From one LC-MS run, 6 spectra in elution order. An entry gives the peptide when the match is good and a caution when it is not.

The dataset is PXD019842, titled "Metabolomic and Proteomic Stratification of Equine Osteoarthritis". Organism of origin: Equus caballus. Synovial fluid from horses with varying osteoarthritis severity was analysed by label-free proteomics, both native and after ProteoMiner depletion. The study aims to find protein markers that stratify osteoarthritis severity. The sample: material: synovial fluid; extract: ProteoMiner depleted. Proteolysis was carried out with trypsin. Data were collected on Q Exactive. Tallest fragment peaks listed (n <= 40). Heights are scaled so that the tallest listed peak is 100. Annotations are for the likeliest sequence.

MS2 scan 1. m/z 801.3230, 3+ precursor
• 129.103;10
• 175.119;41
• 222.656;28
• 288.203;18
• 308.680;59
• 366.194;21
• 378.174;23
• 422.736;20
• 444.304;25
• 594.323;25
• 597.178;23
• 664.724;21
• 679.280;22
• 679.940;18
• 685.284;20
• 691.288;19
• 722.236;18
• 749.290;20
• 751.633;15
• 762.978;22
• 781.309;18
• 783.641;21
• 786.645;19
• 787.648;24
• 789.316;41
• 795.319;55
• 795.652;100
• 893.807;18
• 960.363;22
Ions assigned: 175.119 = y1, 222.656 = y3^2, 288.203 = y2, 308.680 = y5^2, 366.194 = y6^2, 422.736 = y7^2, 444.304 = y3, 597.178 = b5, 664.724 = b12^2, 722.236 = b13^2, 795.319 = precursor-18^3, 795.652 = precursor-17^3, 893.807 = b16^2
Interpretation: DTDQDGRGDAC[Carbamidomethyl]DDDIDGDRIR with a sodium ion in place of a proton (+21.982 Da); the site is not settled
Assignment confidence: low, 40%

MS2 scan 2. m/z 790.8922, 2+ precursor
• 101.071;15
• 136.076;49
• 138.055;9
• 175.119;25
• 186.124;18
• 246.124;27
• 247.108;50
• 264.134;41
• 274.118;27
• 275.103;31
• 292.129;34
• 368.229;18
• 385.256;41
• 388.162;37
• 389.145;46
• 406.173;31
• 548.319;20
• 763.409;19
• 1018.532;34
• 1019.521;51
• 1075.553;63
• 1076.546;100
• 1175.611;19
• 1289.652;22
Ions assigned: nothing assigned
Interpretation: not identified

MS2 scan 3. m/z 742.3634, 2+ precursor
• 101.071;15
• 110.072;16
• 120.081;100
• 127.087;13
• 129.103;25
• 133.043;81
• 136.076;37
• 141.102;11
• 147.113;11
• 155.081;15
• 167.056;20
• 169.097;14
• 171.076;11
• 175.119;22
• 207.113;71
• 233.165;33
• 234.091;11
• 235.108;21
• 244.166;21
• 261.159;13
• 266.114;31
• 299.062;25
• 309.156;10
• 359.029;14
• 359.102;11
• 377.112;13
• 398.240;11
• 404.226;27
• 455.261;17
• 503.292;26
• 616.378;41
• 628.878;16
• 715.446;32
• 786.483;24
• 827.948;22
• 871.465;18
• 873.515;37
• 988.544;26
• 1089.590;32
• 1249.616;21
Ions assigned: 101.071 = immonium Q, 120.081 = immonium F, 133.043 = immonium C(cam), 175.119 = y1, 207.113 = a2, 235.108 = b2, 359.102 = int(C[Carbamidomethyl]TD-18), 377.112 = int(C[Carbamidomethyl]TD), 404.226 = y3, 503.292 = y4, 616.378 = y5, 715.446 = y6, 786.483 = y7, 873.515 = y8, 988.544 = y9, 1089.590 = y10, 1249.616 = y11
Interpretation: SFC[Carbamidomethyl]TDSAVLVQTR
Assignment confidence: very high, 99%
Chemical formula: C62H102N18O22S
Bond coverage: 10 of 12
Cleavage: one end was not made by the enzyme
Order taken from the database: S1-F2, Q11-T12

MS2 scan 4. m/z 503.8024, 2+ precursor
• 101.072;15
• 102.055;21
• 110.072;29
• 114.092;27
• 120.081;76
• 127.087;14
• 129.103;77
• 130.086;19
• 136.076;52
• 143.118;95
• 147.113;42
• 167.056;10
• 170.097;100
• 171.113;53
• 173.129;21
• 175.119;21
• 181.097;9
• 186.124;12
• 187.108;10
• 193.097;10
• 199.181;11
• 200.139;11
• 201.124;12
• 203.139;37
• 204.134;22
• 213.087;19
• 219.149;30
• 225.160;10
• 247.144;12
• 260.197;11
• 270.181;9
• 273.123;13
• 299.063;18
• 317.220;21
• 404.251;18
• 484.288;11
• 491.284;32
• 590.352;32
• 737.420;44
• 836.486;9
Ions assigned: 120.081 = immonium F, 129.103 = y1-18, 130.086 = y1-17, 143.118 = a2, 147.113 = y1, 171.113 = b2, 187.108 = int(VS), 219.149 = int(VF-28), 247.144 = int(VF), 260.197 = y2, 270.181 = b3, 317.220 = y3, 404.251 = y4, 491.284 = y5, 590.352 = y6, 737.420 = y7, 836.486 = y8
Interpretation: GLVFVSSGLK
Assignment confidence: very high, 99%
Chemical formula: C47H79N11O13
Bond coverage: 8 of 9
Cleavage: one end was not made by the enzyme
Order taken from the database: G1-L2

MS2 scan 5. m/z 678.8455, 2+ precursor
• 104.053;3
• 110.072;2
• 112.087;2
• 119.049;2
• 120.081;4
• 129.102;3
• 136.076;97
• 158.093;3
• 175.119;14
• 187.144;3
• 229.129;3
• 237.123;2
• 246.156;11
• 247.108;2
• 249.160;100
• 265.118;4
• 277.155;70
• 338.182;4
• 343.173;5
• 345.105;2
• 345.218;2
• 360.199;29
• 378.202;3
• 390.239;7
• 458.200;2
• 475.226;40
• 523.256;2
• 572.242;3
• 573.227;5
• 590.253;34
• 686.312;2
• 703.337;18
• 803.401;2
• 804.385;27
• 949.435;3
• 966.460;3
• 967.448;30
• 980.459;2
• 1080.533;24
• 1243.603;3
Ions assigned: 112.087 = immonium R-17, 136.076 = immonium Y, 158.093 = y1-17, 175.119 = y1, 229.129 = y2-17, 237.123 = int(YT-28), 246.156 = y2, 247.108 = int(YT-18), 249.160 = a2, 265.118 = int(YT), 277.155 = b2, 343.173 = y3-17, 345.105 = int(N[Deamidated]DN), 360.199 = y3, 378.202 = int(LYT), 390.239 = b3, 458.200 = y4-17, 475.226 = y4, 572.242 = y5-18, 573.227 = y5-17, 590.253 = y5, 686.312 = y6-17, 703.337 = y6, 804.385 = y7, 949.435 = y8-18, 967.448 = y8, 980.459 = b8-17, 1080.533 = y9, 1243.603 = y10
Interpretation: IYLYTLN[Deamidated]DNAR
Assignment confidence: very high, 99%
Chemical formula: C61H93N15O20
Bond coverage: 10 of 10
Order taken from the database: none

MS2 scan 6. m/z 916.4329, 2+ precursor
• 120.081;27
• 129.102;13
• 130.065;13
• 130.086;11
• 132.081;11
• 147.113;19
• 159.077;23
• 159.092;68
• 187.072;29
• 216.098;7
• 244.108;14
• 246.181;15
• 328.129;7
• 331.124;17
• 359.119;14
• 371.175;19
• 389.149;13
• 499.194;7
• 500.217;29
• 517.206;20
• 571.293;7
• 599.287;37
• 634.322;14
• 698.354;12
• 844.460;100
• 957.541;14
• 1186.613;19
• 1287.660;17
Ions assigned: 129.102 = y1-18, 130.086 = y1-17, 147.113 = y1, 159.077 = a2, 159.092 = immonium W, 187.072 = b2, 216.098 = int(TN), 244.108 = int(GW), 246.181 = y2, 331.124 = a4, 359.119 = b4, 371.175 = int(PLC[Carbamidomethyl]), 389.149 = int(C[Carbamidomethyl]EV), 500.217 = int(PLC[Carbamidomethyl]E), 517.206 = int(WTND), 599.287 = int(PLC[Carbamidomethyl]EV), 634.322 = y5, 698.354 = int(PLC[Carbamidomethyl]EVV), 844.460 = y7, 957.541 = y8, 1186.613 = y10, 1287.660 = y11
Interpretation: DADGWTNDIPLC[Carbamidomethyl]EVVK
Assignment confidence: very high, 99%
Chemical formula: C79H122N20O28S
Bond coverage: 9 of 15
Cleavage: one end was not made by the enzyme
Order taken from the database: D1-A2, D3-G4, N7-D8, P10-L11, C12-V14